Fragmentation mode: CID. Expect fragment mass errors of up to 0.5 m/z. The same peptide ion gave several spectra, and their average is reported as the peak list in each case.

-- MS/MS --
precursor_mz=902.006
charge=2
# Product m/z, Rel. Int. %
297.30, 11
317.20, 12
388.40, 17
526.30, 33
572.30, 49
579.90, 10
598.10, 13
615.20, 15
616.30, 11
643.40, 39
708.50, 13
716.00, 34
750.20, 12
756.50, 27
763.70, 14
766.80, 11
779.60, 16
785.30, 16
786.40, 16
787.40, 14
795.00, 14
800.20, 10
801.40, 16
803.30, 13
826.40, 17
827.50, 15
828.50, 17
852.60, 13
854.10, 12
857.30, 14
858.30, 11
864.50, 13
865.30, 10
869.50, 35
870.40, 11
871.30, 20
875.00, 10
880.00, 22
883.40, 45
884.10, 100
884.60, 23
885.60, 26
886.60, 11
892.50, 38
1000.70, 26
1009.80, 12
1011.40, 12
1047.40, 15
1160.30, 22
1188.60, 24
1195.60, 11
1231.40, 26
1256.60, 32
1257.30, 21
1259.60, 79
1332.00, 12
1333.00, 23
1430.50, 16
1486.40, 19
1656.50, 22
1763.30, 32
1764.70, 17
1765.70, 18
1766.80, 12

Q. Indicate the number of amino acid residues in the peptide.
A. The peptide has 19 residues.

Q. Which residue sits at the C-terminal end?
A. K = lysine.

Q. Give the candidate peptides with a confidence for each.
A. NGATTVASTMIIAALAGIK (prob. 0.99)

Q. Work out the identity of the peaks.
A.
y3+ 317.20
y4+ 388.40
b6-H2O+ 526.30
y6+ 572.30
b7-NH3+ 598.10
b7+ 615.20
y7+ 643.40
y8+ 756.50
b9-H2O+ 785.30
b9+ 803.30
y9+ 869.50
y9+ 13C 870.40
y10+ 1000.70
b11+ 1047.40
y12+ 1188.60
b13+ 1231.40
y13+ 1259.60

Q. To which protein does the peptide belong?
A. Pseudouridine-5'-phosphate glycosidase (psuG, P33025), residues 108 to 126.

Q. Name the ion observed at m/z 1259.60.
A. That's y13+ at m/z 1259.60, in other words the last 13 residues (ASTMIIAALAGIK), charge 1+.